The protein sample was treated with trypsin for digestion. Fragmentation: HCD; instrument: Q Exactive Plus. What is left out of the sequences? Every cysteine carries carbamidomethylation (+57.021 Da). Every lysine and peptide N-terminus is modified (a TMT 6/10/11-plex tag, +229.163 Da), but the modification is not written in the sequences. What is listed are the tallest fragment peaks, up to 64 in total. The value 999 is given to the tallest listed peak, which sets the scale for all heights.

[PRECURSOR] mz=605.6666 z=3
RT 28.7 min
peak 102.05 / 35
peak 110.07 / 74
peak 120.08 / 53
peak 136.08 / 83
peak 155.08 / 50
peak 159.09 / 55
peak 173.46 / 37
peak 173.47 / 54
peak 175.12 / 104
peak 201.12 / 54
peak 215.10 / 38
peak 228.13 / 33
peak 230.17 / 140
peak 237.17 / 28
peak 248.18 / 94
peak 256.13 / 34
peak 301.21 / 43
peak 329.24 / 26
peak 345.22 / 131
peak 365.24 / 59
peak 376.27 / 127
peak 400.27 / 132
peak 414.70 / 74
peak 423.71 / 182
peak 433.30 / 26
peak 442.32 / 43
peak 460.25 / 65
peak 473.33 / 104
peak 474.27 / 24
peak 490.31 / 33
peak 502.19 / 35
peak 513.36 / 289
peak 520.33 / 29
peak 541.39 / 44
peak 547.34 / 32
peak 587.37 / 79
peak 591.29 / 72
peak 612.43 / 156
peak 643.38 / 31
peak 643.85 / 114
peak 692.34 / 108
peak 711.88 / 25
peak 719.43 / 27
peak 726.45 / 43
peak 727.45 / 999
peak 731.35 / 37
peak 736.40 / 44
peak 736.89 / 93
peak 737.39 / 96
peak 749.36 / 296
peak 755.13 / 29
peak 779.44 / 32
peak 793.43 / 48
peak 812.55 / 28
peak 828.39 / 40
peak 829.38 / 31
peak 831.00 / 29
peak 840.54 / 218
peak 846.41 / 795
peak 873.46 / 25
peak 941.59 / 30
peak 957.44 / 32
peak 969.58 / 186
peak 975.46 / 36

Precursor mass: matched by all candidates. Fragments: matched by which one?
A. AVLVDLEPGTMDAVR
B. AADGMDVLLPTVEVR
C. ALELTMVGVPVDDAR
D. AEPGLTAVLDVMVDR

A - AVLVDLEPGTMDAVR.

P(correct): 0.99
Fragment ions:
immonium E	102.05
int. PG	155.08
y1	175.12
int. VD	215.10
whole tag	230.17
int. PGT	256.13
b1	301.21
y3	345.22
b2	400.27
y8-H2O 2+	414.70
y8 2+	423.71
y4	460.25
int. PGTMD	502.19
b3	513.36
y5	591.29
b4	612.43
y6	692.34
b5	727.45
y7-H2O	731.35
y7	749.36
a6	812.55
y8-H2O	828.39
y8-NH3	829.38
b6	840.54
y8	846.41
a7	941.59
y9-H2O	957.44
b7	969.58
y9	975.46